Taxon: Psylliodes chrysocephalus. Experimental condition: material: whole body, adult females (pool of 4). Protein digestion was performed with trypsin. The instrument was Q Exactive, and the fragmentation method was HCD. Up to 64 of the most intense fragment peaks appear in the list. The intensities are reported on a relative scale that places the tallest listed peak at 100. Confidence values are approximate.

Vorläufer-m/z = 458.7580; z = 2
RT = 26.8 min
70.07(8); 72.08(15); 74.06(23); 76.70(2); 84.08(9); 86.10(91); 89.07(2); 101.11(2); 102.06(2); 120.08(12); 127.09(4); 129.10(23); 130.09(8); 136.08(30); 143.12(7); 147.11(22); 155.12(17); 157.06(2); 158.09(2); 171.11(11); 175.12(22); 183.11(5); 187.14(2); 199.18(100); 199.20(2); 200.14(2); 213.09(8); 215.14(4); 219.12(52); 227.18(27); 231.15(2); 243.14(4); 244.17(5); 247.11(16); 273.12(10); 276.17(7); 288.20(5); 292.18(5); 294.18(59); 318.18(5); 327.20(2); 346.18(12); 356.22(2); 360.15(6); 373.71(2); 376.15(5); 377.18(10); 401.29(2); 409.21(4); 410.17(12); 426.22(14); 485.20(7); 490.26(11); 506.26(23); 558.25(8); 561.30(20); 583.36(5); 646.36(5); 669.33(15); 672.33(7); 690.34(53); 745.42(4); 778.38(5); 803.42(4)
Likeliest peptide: LIEALSDR
Estimated confidence: high, 99%
PTMs: none | Molecular formula: C39H69N11O14 | Theoretical neutral mass: 915.5025 Da | Error: -1.2 ppm | Explained intensity: 43% | Backbone bonds with an ion: 6 of 7 | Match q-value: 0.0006 | Source protein: Carboxylic ester hydrolase (PSYICH_LOCUS2120, A0A9P0CIA8) | Taxon: Psylliodes chrysocephalus | Residues the ladder does not order: S6-D7
Annotated peaks:
| m/z | ion |
|---|---|
| 175.12 | y1 |
| 377.18 | y3 |
| 490.26 | y4 |
| 561.30 | y5 |
| 690.34 | y6 |
| 803.42 | y7 |
| 227.18 | b2 |
| 356.22 | b3 |
| 158.09 | y1-NH3 |
| 273.12 | y2-NH3 |
| 360.15 | y3-NH3 |
| 672.33 | y6-H2O |
| 199.18 | a2 |
| 215.14 | internal IE-CO |
| 243.14 | internal IE |
| 86.10 | L/I immonium |
| 102.06 | E immonium |